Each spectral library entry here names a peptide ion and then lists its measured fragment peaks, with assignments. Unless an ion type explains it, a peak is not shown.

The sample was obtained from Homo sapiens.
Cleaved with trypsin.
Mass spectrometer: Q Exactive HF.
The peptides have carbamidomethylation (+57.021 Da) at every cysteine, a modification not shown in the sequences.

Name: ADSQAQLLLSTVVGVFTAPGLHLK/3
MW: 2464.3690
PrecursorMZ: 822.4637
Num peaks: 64
101.07 7 imm. Q
110.07 3 imm. H
120.08 23 imm. F
129.10 7 y1-H2O
147.11 3 y1
157.10 2 VG internal
159.08 8 a2
187.07 23 b2
198.09 3 SQ-H2O internal
199.18 3 LL-CO internal
200.10 11 QA internal
201.12 5 LS internal
203.07 2 DS internal
216.10 22 SQ internal
223.15 4 LH-CO internal
227.18 10 LL internal
231.11 5 FT-H2O internal
242.15 6 QL internal
249.12 3 FT internal
251.15 10 LH internal
256.09 4 b3-H2O
256.17 7 VVG internal
260.20 5 y2
270.14 7 TAP internal
274.10 6 b3
287.13 6 SQA internal
288.15 2 STV internal
313.11 5 DSQ-H2O internal
313.19 11 AQL internal
331.13 5 DSQ internal
332.71 6 y6(2+)
355.23 10 QLL internal
384.15 13 b4-H2O
397.25 24 y3
402.16 9 b4
405.22 11 PGLH internal
415.19 2 SQAQ internal
455.19 6 b5-H2O
456.17 5 b5-NH3
473.20 12 b5
510.33 3 y4
518.31 14 PGLHL internal
567.36 5 y5
601.26 6 b6
664.41 100 y6
696.34 5 b7-H2O
697.32 2 b7-NH3
714.34 12 b7
735.45 25 y7
809.42 7 b8-H2O
810.40 5 b8-NH3
827.42 18 b8
836.50 35 y8
940.51 12 b9
965.54 2 y9-H2O
983.57 47 y9
1009.52 2 b10-H2O
1082.63 10 y10
1139.66 54 y11
1238.73 32 y12
1337.79 5 y13
1438.86 3 y14
1525.88 8 y15
1638.93 4 y16
Probability: 0.99

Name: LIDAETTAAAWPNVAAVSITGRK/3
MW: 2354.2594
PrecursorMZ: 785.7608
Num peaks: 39
129.10 14 y1-H2O
130.09 5 y1-NH3
143.12 4 VA-CO internal
147.11 12 y1
159.08 7 TG internal
159.09 72 imm. W
171.11 5 VA internal
173.09 3 TA internal
187.07 4 DA internal
199.18 58 a2
201.09 4 AE internal
212.10 18 PN internal
215.14 3 IT internal
227.18 15 b2
229.12 3 ID internal
244.13 5 TAA internal
300.16 5 IDA internal
311.17 10 PNV internal
315.17 5 TAAA internal
316.11 10 DAE internal
342.20 17 b3
345.18 3 TTAA internal
429.20 11 IDAE internal
453.25 3 PNVAA internal
461.28 5 y4
606.86 36 y12(2+)
661.40 20 y6
691.38 3 y13-NH3(2+)
699.89 16 y13(2+)
760.46 14 y7
831.50 19 y8
848.46 4 y17-NH3(2+)
902.54 25 y9
1001.61 4 y10
1115.64 5 y11
1195.67 5 y12-NH3
1212.70 100 y12
1398.77 14 y13
1469.80 4 y14
Probability: 0.99

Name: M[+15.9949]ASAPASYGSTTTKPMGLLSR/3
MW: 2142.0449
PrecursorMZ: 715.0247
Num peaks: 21
136.08 16 imm. Y
155.08 19 b2-CH4SO
169.10 9 AP internal
175.12 43 y1
191.09 78 a2
219.08 100 b2
256.13 17 SAP internal
288.10 14 b3-H2O
306.11 13 b3
359.14 14 b4-H2O
756.40 12 y14(2+)
773.44 92 y7
799.92 12 y15(2+)
800.42 16 y15(2+) iso1
835.43 14 y16(2+)
883.96 91 y17(2+)
901.53 12 y8
919.47 17 y18(2+)
1002.58 10 y9
1103.62 12 y10
1348.72 17 y13
Probability: 0.99

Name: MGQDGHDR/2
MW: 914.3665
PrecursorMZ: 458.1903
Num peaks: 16
101.07 31 imm. Q
104.05 100 imm. M
110.07 7 imm. H
161.07 8 a2
175.12 77 y1
189.07 21 b2
290.15 8 y2
355.15 14 y6-H2O(2+)
355.65 35 y6-NH3(2+)
392.67 14 y7(2+)
427.21 7 y3
484.23 88 y4
599.26 49 y5
727.31 9 y6
767.31 8 y7-NH3
784.33 76 y7
Probability: 0.99

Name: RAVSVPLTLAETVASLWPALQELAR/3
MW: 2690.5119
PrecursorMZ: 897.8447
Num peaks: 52
159.09 21 imm. W
169.10 5 PA internal
173.13 3 TV-CO internal
175.12 5 y1
183.15 2 PL-CO internal
201.09 4 AE internal
201.12 3 TV internal
211.14 3 PL internal
246.16 3 y2
284.13 16 AET-H2O internal
294.18 7 PLT-H2O internal
300.17 3 LW internal
302.13 3 AET internal
312.19 3 PLT internal
359.24 11 y3
403.75 17 b8-H2O(2+)
410.24 3 PALQ internal
412.75 10 b8(2+)
449.26 5 y8(2+)
460.29 51 b9-H2O(2+)
469.29 21 b9(2+)
488.28 3 y4
495.80 3 b10-H2O(2+)
496.31 4 b10-NH3(2+)
504.81 50 b10(2+)
513.32 39 b5
560.33 3 b11-H2O(2+)
569.34 16 b11(2+)
610.85 56 b12-H2O(2+)
616.34 4 y5
619.86 23 b12(2+)
625.36 4 PLTLAE internal
660.39 32 b13-H2O(2+)
723.45 12 b7
729.43 8 y6
800.46 5 y7
806.48 11 b8-H2O
824.50 21 b8
880.48 3 y8-NH3
937.59 33 b9
1008.62 15 b10
1066.56 4 y9-NH3
1083.60 100 y9
1137.65 15 b11
1196.68 18 y10
1220.70 18 b12-H2O
1221.69 5 b12-NH3
1238.70 4 b12
1283.71 34 y11
1337.77 3 b13
1354.75 23 y12
1477.82 3 b15-H2O
Probability: 0.99